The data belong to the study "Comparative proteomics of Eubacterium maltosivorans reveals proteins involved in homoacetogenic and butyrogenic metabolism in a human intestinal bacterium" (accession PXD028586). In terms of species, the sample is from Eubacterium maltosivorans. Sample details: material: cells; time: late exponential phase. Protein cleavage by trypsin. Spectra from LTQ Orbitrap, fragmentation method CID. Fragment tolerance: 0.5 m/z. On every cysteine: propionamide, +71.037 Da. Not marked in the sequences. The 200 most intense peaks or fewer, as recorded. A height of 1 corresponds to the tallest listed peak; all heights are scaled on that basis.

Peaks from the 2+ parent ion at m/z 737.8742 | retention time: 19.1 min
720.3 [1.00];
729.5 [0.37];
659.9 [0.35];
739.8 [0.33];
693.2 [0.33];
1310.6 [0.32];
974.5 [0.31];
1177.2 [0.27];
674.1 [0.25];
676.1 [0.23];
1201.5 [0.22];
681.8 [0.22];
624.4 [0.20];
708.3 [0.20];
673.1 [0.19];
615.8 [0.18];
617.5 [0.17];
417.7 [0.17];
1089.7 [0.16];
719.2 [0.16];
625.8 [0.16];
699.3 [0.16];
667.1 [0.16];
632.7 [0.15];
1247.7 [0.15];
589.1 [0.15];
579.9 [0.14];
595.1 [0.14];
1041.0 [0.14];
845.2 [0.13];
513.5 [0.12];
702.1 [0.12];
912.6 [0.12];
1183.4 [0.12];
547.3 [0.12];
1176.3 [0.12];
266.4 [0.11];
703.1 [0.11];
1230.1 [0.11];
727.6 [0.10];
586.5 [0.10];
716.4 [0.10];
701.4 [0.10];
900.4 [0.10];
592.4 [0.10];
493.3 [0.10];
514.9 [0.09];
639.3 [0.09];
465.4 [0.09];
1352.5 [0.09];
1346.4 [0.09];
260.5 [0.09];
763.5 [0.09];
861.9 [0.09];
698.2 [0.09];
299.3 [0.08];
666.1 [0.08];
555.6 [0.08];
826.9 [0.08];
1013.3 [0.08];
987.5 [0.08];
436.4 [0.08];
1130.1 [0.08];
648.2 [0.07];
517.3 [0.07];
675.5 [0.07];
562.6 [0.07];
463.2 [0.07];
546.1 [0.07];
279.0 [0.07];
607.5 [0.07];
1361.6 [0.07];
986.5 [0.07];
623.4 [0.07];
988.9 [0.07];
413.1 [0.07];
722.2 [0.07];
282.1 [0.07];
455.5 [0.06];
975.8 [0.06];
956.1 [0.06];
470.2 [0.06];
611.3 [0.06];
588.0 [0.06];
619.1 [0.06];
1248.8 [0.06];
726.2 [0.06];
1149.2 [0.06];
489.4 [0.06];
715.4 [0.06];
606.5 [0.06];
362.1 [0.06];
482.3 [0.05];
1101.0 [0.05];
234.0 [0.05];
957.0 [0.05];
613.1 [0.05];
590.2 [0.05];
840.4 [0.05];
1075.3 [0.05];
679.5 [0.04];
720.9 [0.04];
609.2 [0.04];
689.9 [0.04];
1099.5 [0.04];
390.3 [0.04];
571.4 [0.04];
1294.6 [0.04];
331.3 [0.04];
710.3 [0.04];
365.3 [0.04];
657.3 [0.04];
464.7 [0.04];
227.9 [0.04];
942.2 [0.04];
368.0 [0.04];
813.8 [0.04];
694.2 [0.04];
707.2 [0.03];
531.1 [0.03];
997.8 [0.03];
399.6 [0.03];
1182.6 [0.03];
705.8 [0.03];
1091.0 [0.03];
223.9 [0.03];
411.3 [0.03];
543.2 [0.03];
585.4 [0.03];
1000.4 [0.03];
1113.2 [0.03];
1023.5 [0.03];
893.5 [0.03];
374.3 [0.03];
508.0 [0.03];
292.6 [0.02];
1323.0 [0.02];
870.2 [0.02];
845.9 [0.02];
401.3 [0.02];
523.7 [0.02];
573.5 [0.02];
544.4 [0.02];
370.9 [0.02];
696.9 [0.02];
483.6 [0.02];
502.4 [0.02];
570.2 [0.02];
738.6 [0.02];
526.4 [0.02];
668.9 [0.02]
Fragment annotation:
| m/z | ion |
|---|---|
| 617.5 | y6 |
| 716.4 | y7 |
| 974.5 | y9 |
| 1089.7 | y10 |
| 589.1 | y11++ |
| 1247.7 | y12 |
| 624.4 | y12++ |
| 681.8 | y13++ |
| 299.3 | b3 |
| 840.4 | b8-H2O |
| 1182.6 | b12-H2O |
| 1310.6 | b13-H2O |
| 1248.8 | y12 13C |
What it could be: {"LNASDEEVAEAAKK": "almost certain"}
Precursor mass error: +1.9 ppm; Backbone bonds with an ion: 7 of 13; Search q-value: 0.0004; Protein: ABC transporter ATP-binding protein (CPZ25_006140, A0A4P9C6I6); Residues: 436-449; Measured neutral mass: 1473.734 Da; Residues the ladder does not order: A9-K14